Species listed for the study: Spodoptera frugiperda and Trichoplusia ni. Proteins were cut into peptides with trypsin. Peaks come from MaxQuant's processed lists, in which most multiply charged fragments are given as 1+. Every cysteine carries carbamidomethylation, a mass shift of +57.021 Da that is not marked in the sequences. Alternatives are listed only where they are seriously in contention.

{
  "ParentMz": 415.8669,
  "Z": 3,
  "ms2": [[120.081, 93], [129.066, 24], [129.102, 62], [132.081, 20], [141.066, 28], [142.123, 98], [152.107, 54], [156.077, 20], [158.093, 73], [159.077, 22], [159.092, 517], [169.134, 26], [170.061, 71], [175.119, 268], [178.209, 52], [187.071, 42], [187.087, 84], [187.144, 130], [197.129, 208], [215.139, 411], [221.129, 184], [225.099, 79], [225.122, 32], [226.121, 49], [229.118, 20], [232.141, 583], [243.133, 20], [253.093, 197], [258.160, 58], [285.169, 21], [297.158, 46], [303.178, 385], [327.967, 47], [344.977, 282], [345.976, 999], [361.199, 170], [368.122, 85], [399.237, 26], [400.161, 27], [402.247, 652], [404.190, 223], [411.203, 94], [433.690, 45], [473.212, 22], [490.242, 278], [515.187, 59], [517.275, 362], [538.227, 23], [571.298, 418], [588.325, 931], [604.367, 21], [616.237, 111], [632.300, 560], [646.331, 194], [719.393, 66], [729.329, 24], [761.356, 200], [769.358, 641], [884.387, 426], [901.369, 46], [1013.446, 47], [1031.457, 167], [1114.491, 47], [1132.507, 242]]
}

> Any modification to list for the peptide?
No modifications to list.

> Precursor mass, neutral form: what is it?
The m/z less the proton mass (1.00728), all multiplied by 3, is 1244.579 Da.

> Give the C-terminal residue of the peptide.
Arginine, symbol R.

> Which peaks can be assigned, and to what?
y1+ = 175.119 | y2+ = 232.141 | y4+ = 404.190 | y5+ = 517.275 | y6+ = 632.300 | y7+ = 769.358 | y8+ = 884.387 | y9+ = 1031.457 | y10+ = 1132.507 | b2+ = 215.139 | y1-NH3+ = 158.093 | y8-H2O++ = 433.690 | y9-H2O+ = 1013.446 | y10-H2O+ = 1114.491 | b2-H2O+ = 197.129 | a2+ = 187.144 | DHD internal = 368.122 | FDH internal = 400.161 | FDHD internal = 515.187 | Imm-F = 120.081

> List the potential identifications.
LTFDHDIGDGR, 0.99

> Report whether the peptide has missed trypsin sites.
No, none.